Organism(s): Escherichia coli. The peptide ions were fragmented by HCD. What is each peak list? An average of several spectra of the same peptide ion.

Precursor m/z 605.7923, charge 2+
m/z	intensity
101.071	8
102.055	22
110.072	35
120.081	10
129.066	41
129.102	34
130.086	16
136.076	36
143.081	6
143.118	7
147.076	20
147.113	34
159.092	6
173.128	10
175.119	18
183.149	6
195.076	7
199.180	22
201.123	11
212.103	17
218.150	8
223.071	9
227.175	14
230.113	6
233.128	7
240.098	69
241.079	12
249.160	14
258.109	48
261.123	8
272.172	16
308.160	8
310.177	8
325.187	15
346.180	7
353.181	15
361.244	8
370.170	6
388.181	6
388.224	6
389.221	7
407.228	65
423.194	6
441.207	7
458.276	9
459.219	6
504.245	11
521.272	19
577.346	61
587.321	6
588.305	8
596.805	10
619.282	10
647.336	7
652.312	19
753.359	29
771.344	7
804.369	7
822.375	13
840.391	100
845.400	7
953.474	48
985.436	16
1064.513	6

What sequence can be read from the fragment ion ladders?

For the precursor at m/z 605.7923 in charge state 2+, the neutral mass is 1209.570 Da.

y-ion ladder, read starting at the C-terminus, from H2O plus a proton (19.018):
y1 147.113: +128.095 = K
y2 310.177: +163.064 = Y
y3 407.228: +97.051 = P
y4 521.272: +114.044 = N
y5 652.312: +131.040 = M
y6 753.359: +101.047 = T
y7 840.391: +87.032 = S
y8 953.474: +113.083 = L/I
Remainder from the last y ion to MH+: 257.10 = possibly A + W, or E + Q

Combined: (257.10 Da)LSTMNPYK. These steps give only the mass of each gap. Leu and Ile weigh the same, so both are written L.

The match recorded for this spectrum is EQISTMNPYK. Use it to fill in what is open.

257.10: EQ, 257.101 by calculation
Whole peptide: calculated 1209.570 Da, measured 1209.570.

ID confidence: 0.99
Explained peaks:
101.071 → Imm-Q
102.055 → a1
129.102 → y1-H2O
130.086 → y1-NH3
136.076 → Imm-Y
147.113 → y1
173.128 → internal IS-CO
201.123 → internal IS
212.103 → internal NP
230.113 → a2
233.128 → internal PY-CO
240.098 → b2-H2O
241.079 → b2-NH3
258.109 → b2
261.123 → internal PY
310.177 → y2
353.181 → b3-H2O
389.221 → y3-H2O
407.228 → y3
504.245 → y4-NH3
521.272 → y4
652.312 → y5
753.359 → y6
822.375 → y7-H2O
840.391 → y7
953.474 → y8